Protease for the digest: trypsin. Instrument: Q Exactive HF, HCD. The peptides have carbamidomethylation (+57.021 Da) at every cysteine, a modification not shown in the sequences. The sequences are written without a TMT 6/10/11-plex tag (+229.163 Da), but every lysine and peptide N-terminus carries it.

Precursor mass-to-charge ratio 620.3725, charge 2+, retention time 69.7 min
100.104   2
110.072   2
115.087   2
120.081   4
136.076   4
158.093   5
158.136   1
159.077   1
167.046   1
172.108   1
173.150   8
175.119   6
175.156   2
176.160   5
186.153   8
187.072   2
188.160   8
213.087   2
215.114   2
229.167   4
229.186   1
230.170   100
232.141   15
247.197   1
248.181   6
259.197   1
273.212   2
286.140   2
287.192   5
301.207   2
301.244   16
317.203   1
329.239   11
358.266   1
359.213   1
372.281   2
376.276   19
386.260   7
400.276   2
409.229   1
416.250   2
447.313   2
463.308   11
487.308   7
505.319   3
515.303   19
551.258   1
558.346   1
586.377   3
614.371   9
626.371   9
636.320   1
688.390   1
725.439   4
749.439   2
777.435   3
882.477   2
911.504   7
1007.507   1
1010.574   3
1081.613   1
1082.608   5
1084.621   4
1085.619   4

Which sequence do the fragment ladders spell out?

The neutral mass calculated from the precursor m/z 620.3725 and charge 2+ is 1238.730 Da.

y series (read from the C-terminus; start 19.018, water plus a proton):
y1 376.276: +357.258 = K(+229.16)
y2 463.308: +87.032 = S
y3 626.371: +163.063 = Y
y4 725.439: +99.068 = V
y(n) 911.504: +186.065 = a gap that fits W, or A + D, or E + G (order open)
From the final y ion to the full peptide (MH+): 328.23 = V with the terminal +229.16

b ladder, read from the N-terminal end, beginning with a proton (1.007):
b1 329.239: +328.232 = V with the terminal +229.16
b2 386.260: +57.021 = G
b3 515.303: +129.043 = E
b4 614.371: +99.068 = V
b5 777.435: +163.064 = Y
What is left from the last b ion to MH+ less water: 444.29 = a gap that fits K(+229.16) + S (order open)

The spectrum matches VGEVYSK, whose calculated mass is 1238.728 Da.

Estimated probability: 0.99
Assignments:
230.170	whole tag
376.276	y1
515.303	b3
301.244	a1
329.239	b1
463.308	y2
614.371	b4
626.371	y3
487.308	a3
911.504	y6
386.260	b2
725.439	y4
136.076	imm Y
777.435	b5
586.377	a4
286.140	internal-GEV
749.439	a5
358.266	a2